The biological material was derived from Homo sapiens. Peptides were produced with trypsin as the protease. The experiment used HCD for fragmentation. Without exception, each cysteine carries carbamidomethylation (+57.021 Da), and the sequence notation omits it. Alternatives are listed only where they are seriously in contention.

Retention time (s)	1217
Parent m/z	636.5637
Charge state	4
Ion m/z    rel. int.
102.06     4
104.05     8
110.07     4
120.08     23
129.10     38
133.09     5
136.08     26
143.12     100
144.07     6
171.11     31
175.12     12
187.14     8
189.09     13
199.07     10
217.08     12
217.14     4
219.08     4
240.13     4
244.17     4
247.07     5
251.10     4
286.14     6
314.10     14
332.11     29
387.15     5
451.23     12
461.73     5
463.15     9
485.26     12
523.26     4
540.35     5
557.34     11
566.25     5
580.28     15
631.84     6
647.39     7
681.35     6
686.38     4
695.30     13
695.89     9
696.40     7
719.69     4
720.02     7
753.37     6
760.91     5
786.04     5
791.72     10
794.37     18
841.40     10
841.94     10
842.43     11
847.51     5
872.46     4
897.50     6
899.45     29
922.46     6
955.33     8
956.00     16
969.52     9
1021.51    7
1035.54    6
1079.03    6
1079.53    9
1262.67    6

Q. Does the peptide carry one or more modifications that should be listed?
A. Nope.

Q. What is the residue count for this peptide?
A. 22 amino acid residues.

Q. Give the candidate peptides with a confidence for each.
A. AVDTDMIDYEKGGILKVEDFER - very high, 99%

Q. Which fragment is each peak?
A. 143.12 is a2 | 171.11 is b2 | 899.45 is y15²⁺ | 332.11 is int DTD | 136.08 is immonium Y | 120.08 is immonium F | 794.37 is y6 | 956.00 is y16²⁺ | 314.10 is int DTD-H2O | 189.09 is int DT-CO | 695.30 is y5 | 451.23 is y3 | 175.12 is y1 | 217.08 is int DT | 199.07 is int DT-H2O | 791.72 is y20³⁺ | 841.94 is y14²⁺ | 695.89 is y12²⁺ | 1079.53 is y18²⁺ iso1 | 463.15 is int DTDM | 104.05 is immonium M | 720.02 is y18³⁺ iso1 | 1021.51 is y17²⁺ | 1262.67 is y11 | 922.46 is y7 | 1079.03 is y18²⁺ | 631.84 is y11²⁺ | 681.35 is y17³⁺ | 286.14 is b3 | 753.37 is y19³⁺ | 1035.54 is y8 | 566.25 is y4 | 247.07 is int DM | 461.73 is y7²⁺ | 719.69 is y18³⁺ | 102.06 is immonium E | 219.08 is int DM-CO

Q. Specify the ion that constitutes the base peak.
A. What appears at m/z 143.12 is a2, namely the first 2 residues (AV), charge 1+, minus CO.